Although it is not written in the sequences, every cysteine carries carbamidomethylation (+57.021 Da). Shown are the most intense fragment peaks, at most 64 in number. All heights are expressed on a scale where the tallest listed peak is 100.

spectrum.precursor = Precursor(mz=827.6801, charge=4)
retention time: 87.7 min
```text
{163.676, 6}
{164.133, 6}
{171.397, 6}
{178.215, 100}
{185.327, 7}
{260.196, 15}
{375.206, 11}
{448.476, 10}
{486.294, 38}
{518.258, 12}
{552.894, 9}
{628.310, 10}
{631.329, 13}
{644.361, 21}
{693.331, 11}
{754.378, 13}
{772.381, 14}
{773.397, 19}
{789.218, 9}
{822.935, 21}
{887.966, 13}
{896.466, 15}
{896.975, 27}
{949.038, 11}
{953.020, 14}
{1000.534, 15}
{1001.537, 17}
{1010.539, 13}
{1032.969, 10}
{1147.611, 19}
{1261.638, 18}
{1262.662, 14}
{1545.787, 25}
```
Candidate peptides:
1) QKVEGTEPTTAFNLFVGNLNFNK(+114.04)SAPELK, probability 0.90
Elemental formula: C148H231N39O47
Calculated mass: 3306.6885 Da
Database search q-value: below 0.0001
Protein: Nucleolin (NCL, P19338)
Position in protein: 296-324
Protein's organism: Homo sapiens
Observed mass: 3306.691 Da
Order taken from the database: Q1-E7, P8-N13, G17-L19, N22-K23, S24-A25, P26-E27, L28-K29
Peak labels:
260.196 → y2+
486.294 → y4+
518.258 → internal-PTTAF
631.329 → y10++
644.361 → y6+
693.331 → b13-H2O++
754.378 → b7-H2O+
772.381 → b7+
773.397 → y13++
822.935 → y14++
887.966 → y15-NH3++
896.466 → y15++
896.975 → y15++ 13C
953.020 → y16++
1000.534 → y8+
1001.537 → y17-NH3++
1147.611 → y9+
1261.638 → y10+
1545.787 → y13+

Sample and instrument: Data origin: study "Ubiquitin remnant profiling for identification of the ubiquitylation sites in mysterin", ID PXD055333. Organism(s): Homo sapiens. Experimental condition: strain: HEK293T; material: cells; genotype: mysterin RING finger and RZ finger mutant (H4014N/H4509A) overexpression; extract: K-ε-GG ubiquitin remnant peptide enrichment. Peptides were generated by digestion with trypsin. Spectra were acquired by HCD fragmentation; the instrument was Orbitrap Fusion Lumos.